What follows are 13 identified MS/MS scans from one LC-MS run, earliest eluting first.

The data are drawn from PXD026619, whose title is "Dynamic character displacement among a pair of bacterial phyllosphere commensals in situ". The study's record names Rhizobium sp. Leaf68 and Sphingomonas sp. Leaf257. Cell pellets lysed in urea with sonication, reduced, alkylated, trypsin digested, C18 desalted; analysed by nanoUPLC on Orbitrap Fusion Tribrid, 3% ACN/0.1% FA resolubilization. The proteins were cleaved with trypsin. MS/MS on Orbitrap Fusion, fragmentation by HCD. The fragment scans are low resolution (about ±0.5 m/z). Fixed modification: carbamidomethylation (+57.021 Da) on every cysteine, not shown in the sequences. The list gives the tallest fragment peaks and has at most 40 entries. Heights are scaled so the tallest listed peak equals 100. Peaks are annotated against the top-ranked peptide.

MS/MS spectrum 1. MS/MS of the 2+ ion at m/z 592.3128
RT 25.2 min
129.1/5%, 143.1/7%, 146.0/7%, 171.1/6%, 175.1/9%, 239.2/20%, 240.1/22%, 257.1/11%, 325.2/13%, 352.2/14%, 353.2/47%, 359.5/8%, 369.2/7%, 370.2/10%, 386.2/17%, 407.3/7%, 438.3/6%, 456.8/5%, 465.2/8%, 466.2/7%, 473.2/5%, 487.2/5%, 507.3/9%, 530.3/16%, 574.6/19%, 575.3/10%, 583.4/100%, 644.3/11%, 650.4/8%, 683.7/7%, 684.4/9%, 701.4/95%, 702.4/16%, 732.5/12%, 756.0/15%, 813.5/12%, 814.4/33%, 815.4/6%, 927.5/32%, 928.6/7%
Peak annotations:
| m/z | ion |
|---|---|
| 175.1 | y1 |
| 386.2 | y4 |
| 473.2 | y5 |
| 530.3 | y6 |
| 644.3 | y7 |
| 701.4 | y8 |
| 814.4 | y9 |
| 927.5 | y10 |
| 257.1 | b2 |
| 370.2 | b3 |
| 369.2 | y4-NH3 |
| 684.4 | y8-NH3 |
| 239.2 | b2-H2O |
| 240.1 | b2-NH3 |
| 352.2 | b3-H2O |
| 353.2 | b3-NH3 |
| 465.2 | b4-H2O |
| 583.4 | parent-H2O++ |
| 702.4 | y8 13C |
| 815.4 | y9 13C |
| 928.6 | y10 13C |
Match: QQLIGNGSPGGR (very high, 99%)

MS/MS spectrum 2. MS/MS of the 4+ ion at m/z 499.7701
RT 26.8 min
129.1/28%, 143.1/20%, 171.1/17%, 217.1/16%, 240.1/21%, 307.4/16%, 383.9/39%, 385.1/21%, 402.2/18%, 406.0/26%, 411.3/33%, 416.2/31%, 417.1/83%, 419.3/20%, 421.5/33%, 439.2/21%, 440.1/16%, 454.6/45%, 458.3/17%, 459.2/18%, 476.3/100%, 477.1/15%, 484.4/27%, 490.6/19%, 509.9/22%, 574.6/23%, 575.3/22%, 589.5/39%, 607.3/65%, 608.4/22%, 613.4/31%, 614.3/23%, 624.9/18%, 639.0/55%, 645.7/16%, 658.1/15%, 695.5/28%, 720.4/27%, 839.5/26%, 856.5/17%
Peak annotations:
| m/z | ion |
|---|---|
| 419.3 | y5 |
| 476.3 | y6 |
| 607.3 | y7 |
| 720.4 | y8 |
| 416.2 | b3 |
| 839.5 | b7 |
| 484.4 | b8++ |
| 589.5 | b10++ |
| 639.0 | b11++ |
| 695.5 | b12++ |
| 402.2 | y5-NH3 |
| 459.2 | y6-NH3 |
| 129.1 | a1 or y1-H2O |
| 477.1 | y6 13C |
| 608.4 | y7 13C |
Match: RMQQTGHKPIVLMGGGTGK (very high, 99%)

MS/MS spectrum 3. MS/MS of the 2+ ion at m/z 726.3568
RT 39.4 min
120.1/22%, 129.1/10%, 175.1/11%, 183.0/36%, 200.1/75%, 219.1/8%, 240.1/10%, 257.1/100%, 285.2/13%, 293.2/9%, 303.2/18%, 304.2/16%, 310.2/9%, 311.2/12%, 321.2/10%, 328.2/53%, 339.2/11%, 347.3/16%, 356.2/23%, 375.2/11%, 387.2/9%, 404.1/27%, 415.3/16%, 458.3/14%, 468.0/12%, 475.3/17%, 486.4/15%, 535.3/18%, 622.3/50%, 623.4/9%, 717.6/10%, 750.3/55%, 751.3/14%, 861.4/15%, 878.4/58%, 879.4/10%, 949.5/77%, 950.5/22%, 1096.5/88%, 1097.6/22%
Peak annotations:
| m/z | ion |
|---|---|
| 175.1 | y1 |
| 303.2 | y3 |
| 404.1 | y4 |
| 535.3 | y5 |
| 622.3 | y6 |
| 750.3 | y7 |
| 878.4 | y8 |
| 949.5 | y9 |
| 1096.5 | y10 |
| 200.1 | b2 |
| 257.1 | b3 |
| 356.2 | b4 |
| 285.2 | y3-H2O |
| 387.2 | y4-NH3 |
| 861.4 | y8-NH3 |
| 183.0 | b2-NH3 |
| 240.1 | b3-NH3 |
| 339.2 | b4-NH3 |
| 486.4 | b5-NH3 |
| 328.2 | a4 |
| 475.3 | a5 or y9++ |
| 717.6 | parent-H2O++ |
| 120.1 | Imm-F |
| 623.4 | y6 13C |
| 751.3 | y7 13C |
| 879.4 | y8 13C |
| 950.5 | y9 13C |
| 1097.6 | y10 13C |
Match: AQGVFAQQSMTGAR (very high, 99%)

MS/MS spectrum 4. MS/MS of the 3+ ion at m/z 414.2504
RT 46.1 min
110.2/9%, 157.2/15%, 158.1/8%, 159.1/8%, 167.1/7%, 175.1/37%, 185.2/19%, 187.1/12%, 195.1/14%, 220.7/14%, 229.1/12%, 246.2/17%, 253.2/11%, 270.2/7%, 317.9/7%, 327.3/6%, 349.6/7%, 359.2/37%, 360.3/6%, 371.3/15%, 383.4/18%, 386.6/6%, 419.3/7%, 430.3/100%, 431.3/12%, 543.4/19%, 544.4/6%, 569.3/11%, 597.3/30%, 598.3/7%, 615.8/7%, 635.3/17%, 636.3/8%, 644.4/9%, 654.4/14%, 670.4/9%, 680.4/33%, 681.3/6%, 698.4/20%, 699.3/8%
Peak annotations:
| m/z | ion |
|---|---|
| 175.1 | y1 |
| 246.2 | y2 |
| 359.2 | y3 |
| 430.3 | y4 |
| 543.4 | y5 |
| 644.4 | y6 |
| 270.2 | b2 |
| 371.3 | b3 |
| 597.3 | b5 |
| 698.4 | b6 |
| 349.6 | b6++ |
| 157.2 | y1-H2O |
| 229.1 | y2-NH3 |
| 253.2 | b2-NH3 |
| 680.4 | b6-H2O |
| 360.3 | y3 13C |
| 431.3 | y4 13C |
| 544.4 | y5 13C |
| 598.3 | b5 13C |
| 699.3 | b6 13C |
Match: LRTPETLALAR (very high, 99%)

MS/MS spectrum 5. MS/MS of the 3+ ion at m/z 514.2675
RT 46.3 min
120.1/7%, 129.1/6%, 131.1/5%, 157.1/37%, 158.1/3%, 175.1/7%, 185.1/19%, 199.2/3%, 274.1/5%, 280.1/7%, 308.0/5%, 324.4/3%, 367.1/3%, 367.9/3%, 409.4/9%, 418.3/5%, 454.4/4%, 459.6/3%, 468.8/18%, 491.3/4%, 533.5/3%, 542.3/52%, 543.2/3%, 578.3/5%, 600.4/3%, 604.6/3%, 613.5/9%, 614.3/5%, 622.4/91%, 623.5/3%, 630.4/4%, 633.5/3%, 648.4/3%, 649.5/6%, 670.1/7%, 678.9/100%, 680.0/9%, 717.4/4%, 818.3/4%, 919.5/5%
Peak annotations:
| m/z | ion |
|---|---|
| 175.1 | y1 |
| 324.4 | y6++ |
| 367.9 | y7++ |
| 418.3 | y8++ |
| 468.8 | y9++ |
| 542.3 | y10++ |
| 622.4 | y11++ |
| 678.9 | y12++ |
| 185.1 | b2 |
| 630.4 | y6-NH3 |
| 613.5 | y11-H2O++ |
| 280.1 | b3-H2O |
| 157.1 | a2 or y1-H2O |
| 409.4 | y8-H2O++ or y11-H2O+++ |
| 120.1 | Imm-F |
Match: AIICFTTSGSTARR (very high, 99%)

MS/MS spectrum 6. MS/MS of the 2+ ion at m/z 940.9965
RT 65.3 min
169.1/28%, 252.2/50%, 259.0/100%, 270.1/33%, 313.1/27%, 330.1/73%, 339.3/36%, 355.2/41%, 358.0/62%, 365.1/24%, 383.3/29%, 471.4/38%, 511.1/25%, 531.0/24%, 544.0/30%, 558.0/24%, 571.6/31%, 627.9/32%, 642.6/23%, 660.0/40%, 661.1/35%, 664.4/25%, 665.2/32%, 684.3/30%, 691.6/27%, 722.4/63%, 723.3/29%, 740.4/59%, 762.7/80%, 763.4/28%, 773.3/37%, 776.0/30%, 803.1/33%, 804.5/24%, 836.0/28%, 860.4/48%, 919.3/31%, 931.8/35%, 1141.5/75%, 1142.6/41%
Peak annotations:
| m/z | ion |
|---|---|
| 803.1 | y7 |
| 860.4 | y8 |
| 1141.5 | y11 |
| 571.6 | y11++ |
| 627.9 | y12++ |
| 762.7 | y15++ |
| 259.0 | b3 |
| 358.0 | b4 |
| 740.4 | b8 |
| 722.4 | b8-H2O |
| 931.8 | parent-H2O++ |
| 1142.6 | y11 13C |
Match: GSNVPATIPALGGEQSLNR (high, 90%)

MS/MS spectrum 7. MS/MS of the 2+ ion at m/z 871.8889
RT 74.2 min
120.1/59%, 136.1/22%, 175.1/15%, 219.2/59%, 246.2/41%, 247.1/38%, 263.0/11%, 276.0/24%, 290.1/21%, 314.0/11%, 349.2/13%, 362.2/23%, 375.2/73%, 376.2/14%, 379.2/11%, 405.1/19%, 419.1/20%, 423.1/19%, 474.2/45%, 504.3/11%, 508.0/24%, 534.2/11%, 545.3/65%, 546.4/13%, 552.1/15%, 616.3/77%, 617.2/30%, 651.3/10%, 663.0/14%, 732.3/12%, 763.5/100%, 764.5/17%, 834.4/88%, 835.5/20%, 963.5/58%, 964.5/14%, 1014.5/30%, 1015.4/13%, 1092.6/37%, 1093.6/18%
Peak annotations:
| m/z | ion |
|---|---|
| 175.1 | y1 |
| 246.2 | y2 |
| 375.2 | y3 |
| 474.2 | y4 |
| 545.3 | y5 |
| 616.3 | y6 |
| 763.5 | y7 |
| 834.4 | y8 |
| 963.5 | y9 |
| 1092.6 | y10 |
| 362.2 | b3 |
| 651.3 | b5 |
| 504.3 | b4-H2O |
| 219.2 | a2 |
| 120.1 | Imm-F |
| 376.2 | y3 13C |
| 546.4 | y5 13C |
| 617.2 | y6 13C |
| 764.5 | y7 13C |
| 835.5 | y8 13C |
| 964.5 | y9 13C |
| 1093.6 | y10 13C |
Match: VFDCEEEAFAAVEAR (very high, 99%)

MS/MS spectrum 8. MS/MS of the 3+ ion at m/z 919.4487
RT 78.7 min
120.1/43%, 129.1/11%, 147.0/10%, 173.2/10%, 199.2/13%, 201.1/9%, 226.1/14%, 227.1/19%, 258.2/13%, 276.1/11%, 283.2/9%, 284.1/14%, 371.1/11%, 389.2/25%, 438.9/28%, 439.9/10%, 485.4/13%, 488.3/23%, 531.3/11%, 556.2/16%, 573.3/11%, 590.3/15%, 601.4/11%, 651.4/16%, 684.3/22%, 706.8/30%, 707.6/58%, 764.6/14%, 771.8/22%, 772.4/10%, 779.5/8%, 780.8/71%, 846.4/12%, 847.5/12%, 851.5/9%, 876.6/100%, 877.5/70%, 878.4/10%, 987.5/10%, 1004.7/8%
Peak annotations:
| m/z | ion |
|---|---|
| 147.0 | y1 |
| 276.1 | y2 |
| 389.2 | y3 |
| 488.3 | y4 |
| 651.4 | y5 |
| 779.5 | y7 |
| 876.6 | y8 |
| 438.9 | y8++ |
| 1004.7 | y9 |
| 780.8 | y15++ |
| 201.1 | b2 |
| 258.2 | b3 |
| 129.1 | y1-H2O |
| 987.5 | y9-NH3 |
| 173.2 | a2 |
| 120.1 | Imm-F |
| 877.5 | y8 13C |
Match: SLGAKFEEMGFPEGSNAQPGAYVIEK (high, 90%)

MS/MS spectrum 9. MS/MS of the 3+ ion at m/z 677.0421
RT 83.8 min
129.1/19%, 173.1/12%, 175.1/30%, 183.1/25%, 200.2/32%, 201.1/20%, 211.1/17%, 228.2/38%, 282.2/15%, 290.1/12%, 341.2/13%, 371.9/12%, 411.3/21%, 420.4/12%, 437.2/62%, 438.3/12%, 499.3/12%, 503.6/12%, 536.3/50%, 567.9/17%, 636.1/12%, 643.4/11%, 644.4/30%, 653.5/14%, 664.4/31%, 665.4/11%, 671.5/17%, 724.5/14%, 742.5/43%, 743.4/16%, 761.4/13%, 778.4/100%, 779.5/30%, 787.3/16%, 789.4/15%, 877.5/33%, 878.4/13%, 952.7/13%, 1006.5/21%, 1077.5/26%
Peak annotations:
| m/z | ion |
|---|---|
| 175.1 | y1 |
| 290.1 | y2 |
| 437.2 | y3 |
| 536.3 | y4 |
| 664.4 | y5 |
| 778.4 | y6 |
| 877.5 | y7 |
| 1006.5 | y8 |
| 1077.5 | y9 |
| 644.4 | y11++ |
| 228.2 | b2 |
| 499.3 | b5 |
| 742.5 | b8 |
| 371.9 | b8++ |
| 420.4 | b9++ |
| 952.7 | b10 |
| 761.4 | y6-NH3 |
| 211.1 | b2-NH3 |
| 282.2 | b3-NH3 |
| 653.5 | b7-H2O |
| 724.5 | b8-H2O |
| 411.3 | b9-H2O++ |
| 567.9 | b12-H2O++ |
| 200.2 | a2 |
| 643.4 | a7 |
| 438.3 | y3 13C |
| 665.4 | y5 13C |
| 743.4 | b8 13C |
| 779.5 | y6 13C |
| 878.4 | y7 13C |
Match: VKATVATAPLAEVNQVFDR (very high, 99%)

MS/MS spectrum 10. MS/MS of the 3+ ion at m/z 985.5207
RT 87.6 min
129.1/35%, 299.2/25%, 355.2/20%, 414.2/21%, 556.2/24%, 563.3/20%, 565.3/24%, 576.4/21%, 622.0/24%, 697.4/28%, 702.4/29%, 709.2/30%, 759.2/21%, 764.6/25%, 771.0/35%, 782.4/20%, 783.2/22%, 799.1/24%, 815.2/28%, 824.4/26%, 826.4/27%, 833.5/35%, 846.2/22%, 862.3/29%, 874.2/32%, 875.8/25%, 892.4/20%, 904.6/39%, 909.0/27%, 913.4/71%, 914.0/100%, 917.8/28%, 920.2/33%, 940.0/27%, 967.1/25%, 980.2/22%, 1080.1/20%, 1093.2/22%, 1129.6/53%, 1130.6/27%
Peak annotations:
| m/z | ion |
|---|---|
| 1129.6 | y11 |
| 565.3 | y11++ |
| 622.0 | y12++ |
| 771.0 | y15++ |
| 697.4 | b6 |
| 826.4 | b7 |
| 414.2 | b7++ |
| 764.6 | b14++ |
| 904.6 | b17-H2O++ |
| 913.4 | b8 or b17++ |
| 1130.6 | y11 13C |
Match: NRDLVVESVSAEDIGKLPDASIAESIAR (high, 90%)

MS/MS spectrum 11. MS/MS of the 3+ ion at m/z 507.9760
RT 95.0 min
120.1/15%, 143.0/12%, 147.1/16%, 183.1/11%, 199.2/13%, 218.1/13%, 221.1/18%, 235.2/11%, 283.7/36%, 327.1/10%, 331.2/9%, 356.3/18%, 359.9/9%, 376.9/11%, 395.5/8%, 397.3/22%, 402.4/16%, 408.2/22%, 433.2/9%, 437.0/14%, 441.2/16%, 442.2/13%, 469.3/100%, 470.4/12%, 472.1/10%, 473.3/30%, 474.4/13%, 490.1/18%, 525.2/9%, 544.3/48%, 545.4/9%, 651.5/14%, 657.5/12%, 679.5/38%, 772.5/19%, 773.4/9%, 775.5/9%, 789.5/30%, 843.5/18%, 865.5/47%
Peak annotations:
| m/z | ion |
|---|---|
| 147.1 | y1 |
| 218.1 | y2 |
| 331.2 | y3 |
| 402.4 | y4 |
| 473.3 | y5 |
| 544.3 | y6 |
| 657.5 | y7 |
| 772.5 | y8 |
| 843.5 | y9 |
| 356.3 | b3 |
| 469.3 | b4 |
| 235.2 | b4++ |
| 283.7 | b5++ |
| 679.5 | b6 |
| 865.5 | b8 |
| 433.2 | b8++ |
| 490.1 | b9++ |
| 525.2 | b10++ |
| 470.4 | b4 13C |
| 545.4 | y6 13C |
| 773.4 | y8 13C |
Match: RQAIPLADLAAALAK (very high, 99%)

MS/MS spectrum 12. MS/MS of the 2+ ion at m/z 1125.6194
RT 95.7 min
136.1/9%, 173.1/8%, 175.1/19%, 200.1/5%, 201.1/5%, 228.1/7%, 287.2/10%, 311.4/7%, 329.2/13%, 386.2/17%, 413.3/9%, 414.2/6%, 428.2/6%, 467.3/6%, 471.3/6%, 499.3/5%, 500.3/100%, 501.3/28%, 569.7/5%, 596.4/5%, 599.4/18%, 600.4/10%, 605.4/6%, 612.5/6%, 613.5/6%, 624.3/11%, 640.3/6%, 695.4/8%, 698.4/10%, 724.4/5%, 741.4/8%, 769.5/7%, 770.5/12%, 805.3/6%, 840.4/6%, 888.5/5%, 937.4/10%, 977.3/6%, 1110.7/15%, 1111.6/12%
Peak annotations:
| m/z | ion |
|---|---|
| 175.1 | y1 |
| 500.3 | y4 |
| 599.4 | y5 |
| 698.4 | y6 |
| 769.5 | y7 |
| 1110.7 | y10 |
| 201.1 | b2 |
| 329.2 | b3 |
| 428.2 | b4 |
| 613.5 | b6 |
| 741.4 | b7 |
| 840.4 | b8 |
| 386.2 | y3-NH3 |
| 467.3 | b5-H2O |
| 596.4 | b6-NH3 |
| 724.4 | b7-NH3 |
| 173.1 | a2 |
| 501.3 | y4 13C |
| 1111.6 | y10 13C |
Match: TVQVGQQVAAGTPLMAVVPLDR (very high, 99%)

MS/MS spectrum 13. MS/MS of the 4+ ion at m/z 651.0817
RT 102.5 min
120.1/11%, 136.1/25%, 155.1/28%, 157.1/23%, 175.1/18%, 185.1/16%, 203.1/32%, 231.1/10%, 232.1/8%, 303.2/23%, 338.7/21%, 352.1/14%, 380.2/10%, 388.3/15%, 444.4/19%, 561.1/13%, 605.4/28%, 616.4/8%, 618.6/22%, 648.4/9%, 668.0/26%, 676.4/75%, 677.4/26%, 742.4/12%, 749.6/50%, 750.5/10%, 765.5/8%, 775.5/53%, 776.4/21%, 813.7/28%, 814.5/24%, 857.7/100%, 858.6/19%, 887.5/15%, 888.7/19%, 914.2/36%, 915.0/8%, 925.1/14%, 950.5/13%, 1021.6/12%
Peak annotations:
| m/z | ion |
|---|---|
| 175.1 | y1 |
| 303.2 | y2 |
| 742.4 | y5 |
| 950.5 | y7 |
| 1021.6 | y8 |
| 561.1 | y9++ |
| 618.6 | y10++ |
| 668.0 | y11++ |
| 749.6 | y12++ |
| 857.7 | y14++ |
| 914.2 | y15++ |
| 352.1 | b3 |
| 605.4 | b6 |
| 676.4 | b7 |
| 338.7 | b7++ |
| 775.5 | b8 |
| 388.3 | b8++ |
| 888.7 | b9 |
| 157.1 | y1-H2O |
| 648.4 | a7 |
| 120.1 | Imm-F |
| 136.1 | Imm-Y |
| 677.4 | b7 13C |
| 776.4 | b8 13C |
Match: HDVPVGAVISEYVDVAHAFYEKR (very high, 99%)